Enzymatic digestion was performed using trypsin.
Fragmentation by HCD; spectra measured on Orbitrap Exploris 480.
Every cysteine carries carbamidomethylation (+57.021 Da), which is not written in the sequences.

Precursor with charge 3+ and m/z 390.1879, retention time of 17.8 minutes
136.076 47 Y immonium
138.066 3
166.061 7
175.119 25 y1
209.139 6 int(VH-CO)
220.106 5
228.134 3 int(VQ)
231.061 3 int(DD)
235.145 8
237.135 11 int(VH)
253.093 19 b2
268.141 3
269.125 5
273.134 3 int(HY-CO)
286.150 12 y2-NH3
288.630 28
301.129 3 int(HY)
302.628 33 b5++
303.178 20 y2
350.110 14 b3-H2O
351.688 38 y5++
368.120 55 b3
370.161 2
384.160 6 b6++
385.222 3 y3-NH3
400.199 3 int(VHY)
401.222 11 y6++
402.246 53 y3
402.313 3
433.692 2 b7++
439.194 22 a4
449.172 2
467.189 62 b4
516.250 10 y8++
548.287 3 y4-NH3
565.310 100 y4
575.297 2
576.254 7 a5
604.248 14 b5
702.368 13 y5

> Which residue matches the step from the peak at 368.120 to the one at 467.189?
A difference of 99.069 is observed; it matches valine (V), residue mass 99.068.

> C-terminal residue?
R, arginine.

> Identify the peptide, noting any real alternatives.
  HDDVHYVQR - 99%

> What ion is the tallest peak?
It is y4 at m/z 565.310: the last 4 residues (YVQR), charge 1+.

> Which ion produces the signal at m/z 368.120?
m/z 368.120 is assigned as b3, that is, the first 3 residues (HDD), charge 1+.

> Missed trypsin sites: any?
No.

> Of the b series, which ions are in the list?
b2, b3, b4, b5, b6 and b7.